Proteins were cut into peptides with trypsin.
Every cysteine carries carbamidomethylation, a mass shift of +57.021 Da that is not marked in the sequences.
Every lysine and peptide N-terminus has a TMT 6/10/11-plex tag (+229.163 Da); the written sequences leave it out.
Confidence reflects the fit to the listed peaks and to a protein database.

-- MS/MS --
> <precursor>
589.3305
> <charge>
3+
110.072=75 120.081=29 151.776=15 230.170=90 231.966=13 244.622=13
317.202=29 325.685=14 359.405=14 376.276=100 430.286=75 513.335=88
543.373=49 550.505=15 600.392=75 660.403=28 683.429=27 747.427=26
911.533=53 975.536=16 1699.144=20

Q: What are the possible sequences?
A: SIIGM(ox)IDMFHK - confident

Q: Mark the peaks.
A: y1 = 376.276 | whole tag = 230.170 | y2 = 513.335 | b2 = 430.286 | b4 = 600.392 | H immonium = 110.072 | b3 = 543.373 | F immonium = 120.081 | b1 = 317.202 | y3 = 660.403 | b5-CH4SO = 683.429 | b5 = 747.427 | b7 = 975.536